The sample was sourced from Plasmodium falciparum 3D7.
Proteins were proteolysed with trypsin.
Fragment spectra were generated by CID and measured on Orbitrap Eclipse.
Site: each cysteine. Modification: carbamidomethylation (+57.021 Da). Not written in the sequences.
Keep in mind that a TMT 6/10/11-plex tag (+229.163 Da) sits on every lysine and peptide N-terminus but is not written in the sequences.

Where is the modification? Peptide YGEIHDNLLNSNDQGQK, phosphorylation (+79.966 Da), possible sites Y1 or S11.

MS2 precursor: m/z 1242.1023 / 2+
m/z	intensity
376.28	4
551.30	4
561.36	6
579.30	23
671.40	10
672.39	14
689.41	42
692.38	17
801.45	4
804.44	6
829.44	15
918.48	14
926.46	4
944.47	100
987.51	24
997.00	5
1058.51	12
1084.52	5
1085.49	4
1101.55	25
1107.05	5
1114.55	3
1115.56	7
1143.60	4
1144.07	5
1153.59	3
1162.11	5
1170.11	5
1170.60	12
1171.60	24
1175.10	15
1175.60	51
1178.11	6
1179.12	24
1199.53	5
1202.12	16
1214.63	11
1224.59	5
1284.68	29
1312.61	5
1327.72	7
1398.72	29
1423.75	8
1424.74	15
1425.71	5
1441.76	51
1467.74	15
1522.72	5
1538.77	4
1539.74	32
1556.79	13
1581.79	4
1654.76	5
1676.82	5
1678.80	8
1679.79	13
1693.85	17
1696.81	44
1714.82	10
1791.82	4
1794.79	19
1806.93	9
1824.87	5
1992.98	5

Putting the modification on S11 matches b6 at 944.47, b9 at 1284.68 and y11 at 1539.74; putting it on Y1 does not. Position of the modification: S11. Written out: YGEIHDNLLNS[Phospho]NDQGQK.

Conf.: 99%
Fragment matches: 376.28 -> y1; 551.30 -> a3; 561.36 -> y3; 579.30 -> b3; 671.40 -> y4-H2O; 672.39 -> y4-NH3; 689.41 -> y4; 692.38 -> b4; 801.45 -> a5; 804.44 -> y5; 829.44 -> b5; 918.48 -> y6; 926.46 -> b6-H2O; 944.47 -> b6; 987.51 -> y7-H3PO4; 997.00 -> y16-H3PO4++; 1058.51 -> b7; 1085.49 -> y7; 1101.55 -> y8-H3PO4; 1143.60 -> a8; 1153.59 -> b8-H2O; 1171.60 -> b8; 1199.53 -> y8; 1214.63 -> y9-H3PO4; 1284.68 -> b9; 1312.61 -> y9; 1327.72 -> y10-H3PO4; 1398.72 -> b10; 1441.76 -> y11-H3PO4; 1467.74 -> b11-H3PO4; 1522.72 -> y11-NH3; 1539.74 -> y11; 1556.79 -> y12-H3PO4; 1581.79 -> b12-H3PO4; 1654.76 -> y12; 1693.85 -> y13-H3PO4; 1696.81 -> b13-H3PO4; 1791.82 -> y13; 1794.79 -> b13; 1806.93 -> y14-H3PO4; 1824.87 -> b14-H3PO4